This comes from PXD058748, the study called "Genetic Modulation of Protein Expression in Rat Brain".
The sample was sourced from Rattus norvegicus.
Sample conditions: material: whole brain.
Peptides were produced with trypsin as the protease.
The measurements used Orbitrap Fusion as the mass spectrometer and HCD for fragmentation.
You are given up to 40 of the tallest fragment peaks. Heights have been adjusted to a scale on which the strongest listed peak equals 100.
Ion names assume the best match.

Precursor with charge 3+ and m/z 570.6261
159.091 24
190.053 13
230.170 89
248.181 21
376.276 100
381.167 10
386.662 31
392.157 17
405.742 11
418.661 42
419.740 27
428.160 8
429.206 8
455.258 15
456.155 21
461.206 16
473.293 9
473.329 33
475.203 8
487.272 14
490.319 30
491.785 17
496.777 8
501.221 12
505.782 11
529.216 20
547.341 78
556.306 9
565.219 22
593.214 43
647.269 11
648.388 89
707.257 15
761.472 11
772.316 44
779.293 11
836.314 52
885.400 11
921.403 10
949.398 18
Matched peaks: y1 +K[TMT6plex] at 376.276, y2 +N at 490.319, y3 +G at 547.341, y4 +T at 648.388, y5 +I at 761.472, b1 +[Acetyl]-M[Oxidation] at 190.053, b3 +EH at 456.155, b4 +H at 593.214, b5 +W at 779.293, b6 +G at 836.314, b6^2 at 418.661, b7 +L at 949.398, b7^2 at 475.203, y2-NH3 at 473.293, b3-CH4SO at 392.157, b4-CH4SO at 529.216, b6-CH4SO at 772.316, b7-CH4SO at 885.400, a3 at 428.160, a4 at 565.219, a7 at 921.403, internal-HWG at 381.167, internal-HHW at 461.206, W immonium at 159.091, whole tag at 230.170
Best hit: [Acetyl]-M[Oxidation]EHHWGLITGNK[TMT6plex]
Reliability: 99%
Could also be: none found
Mods: acetylation on the N-terminus, oxidation on M1 and a TMT 6/10/11-plex tag on K12; Elemental formula: C73[13C]4H117N20[15N]O21S; Calculated mass: 1708.8558 Da; Precursor error: +0.4 ppm; Share of listed intensity explained: 77%; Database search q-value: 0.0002; Precursor neutral mass: 1708.856 Da; Order taken from the database: E2-H3